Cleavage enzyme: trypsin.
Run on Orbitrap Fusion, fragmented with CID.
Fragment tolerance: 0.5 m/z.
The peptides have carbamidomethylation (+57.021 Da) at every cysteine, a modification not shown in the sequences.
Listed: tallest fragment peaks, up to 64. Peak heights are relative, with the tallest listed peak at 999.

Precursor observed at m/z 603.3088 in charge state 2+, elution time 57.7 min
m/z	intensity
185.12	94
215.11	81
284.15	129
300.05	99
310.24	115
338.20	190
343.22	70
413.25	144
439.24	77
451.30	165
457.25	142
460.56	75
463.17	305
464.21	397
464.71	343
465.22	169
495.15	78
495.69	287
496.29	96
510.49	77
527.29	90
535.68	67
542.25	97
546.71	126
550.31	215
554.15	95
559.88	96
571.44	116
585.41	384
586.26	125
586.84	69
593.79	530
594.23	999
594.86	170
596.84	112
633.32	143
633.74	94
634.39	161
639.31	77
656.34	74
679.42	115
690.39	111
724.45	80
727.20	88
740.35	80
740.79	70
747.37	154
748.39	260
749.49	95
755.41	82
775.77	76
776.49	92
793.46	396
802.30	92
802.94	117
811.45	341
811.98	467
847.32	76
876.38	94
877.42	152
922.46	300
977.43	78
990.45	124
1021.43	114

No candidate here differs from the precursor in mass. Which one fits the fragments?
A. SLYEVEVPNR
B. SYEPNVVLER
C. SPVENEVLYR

C; SPVENEVLYR. Compare the matched b and y ions: 1 for A, 3 for B and 14 for C.

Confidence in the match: 0.99
Labelled peaks:
594.23 → p-18^2
793.46 → y6
922.46 → y7
550.31 → y4
338.20 → y2
451.30 → y3
413.25 → b4
284.15 → b3
679.42 → y5
1021.43 → y8
559.88 → y9^2
185.12 → b2
527.29 → b5
755.41 → b7
639.31 → b6-17
656.34 → b6